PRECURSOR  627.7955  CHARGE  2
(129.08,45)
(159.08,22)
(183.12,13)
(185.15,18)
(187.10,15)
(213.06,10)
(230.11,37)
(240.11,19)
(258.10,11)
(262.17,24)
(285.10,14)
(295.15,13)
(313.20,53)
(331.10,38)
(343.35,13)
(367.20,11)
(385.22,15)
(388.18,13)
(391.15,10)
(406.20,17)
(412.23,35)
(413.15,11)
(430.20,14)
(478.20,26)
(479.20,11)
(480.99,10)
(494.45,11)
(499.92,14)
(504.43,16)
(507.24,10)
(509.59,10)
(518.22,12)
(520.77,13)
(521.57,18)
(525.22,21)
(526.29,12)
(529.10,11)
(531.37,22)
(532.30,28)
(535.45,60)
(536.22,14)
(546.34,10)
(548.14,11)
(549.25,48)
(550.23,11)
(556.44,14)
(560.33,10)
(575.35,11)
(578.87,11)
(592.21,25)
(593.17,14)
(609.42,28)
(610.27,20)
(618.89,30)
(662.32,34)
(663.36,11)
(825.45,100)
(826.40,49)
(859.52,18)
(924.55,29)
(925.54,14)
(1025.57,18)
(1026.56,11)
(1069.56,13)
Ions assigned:
- 262.17: y2+ +KD
- 391.15: y3+ +E
- 478.20: y4+ +S
- 549.25: y5+ +A
- 662.32: y6+ +I
- 825.45: y7+ +Y
- 924.55: y8+ +V
- 1025.57: y9+ +T
- 230.11: b2+ +DN
- 331.10: b3+ +T
- 430.20: b4+ +V
- 213.06: b2-NH3+
- 313.20: b3-H2O+
- 412.23: b4-H2O+
- 575.35: b5-H2O+
- 618.89: p-H2O++
- 550.23: y5+ isotope
- 663.36: y6+ isotope
- 826.40: y7+ isotope
- 925.54: y8+ isotope
- 1026.56: y9+ isotope
Top candidate: DNTVYIASEKD
ID confidence: very strong, 99%
Modifications: none; Chemical formula: C53H83N13O22; Calculated monoisotopic mass: 1253.5776 Da; Precursor mass error: -0.9 ppm; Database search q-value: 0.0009; From protein: SLH domain-containing protein (Ccel_0288, B8I595); Position in protein: 609-619; Taxon: Ruminiclostridium cellulolyticum; Cleavage: one end was not made by the enzyme; Order not fixed by the main ion series: D1-N2, K10-D11

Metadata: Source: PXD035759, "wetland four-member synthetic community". Cell pellets lysed in SDS/DTT buffer at 60 °C, TCA/acetone precipitation, filter-aided sample preparation with Trypsin/LysC digestion; 2D-LC-MS/MS, label-free, on an Orbitrap instrument. Recorded for this sample: organism: Ruminiclostridium cellulolyticum + Desulfovibrio vulgaris + Methanospirillum hungatei + Methanosaeta concilii; strain: H10 + Hildenborough + JF-1 + GP6; material: cells (quad-culture cell pellet); medium: modified VM medium with 10 g/L cellulose. The digest was prepared with trypsin. These are HCD spectra acquired on LTQ Orbitrap Elite. Fragment masses are of low resolution, good to about 0.5 m/z.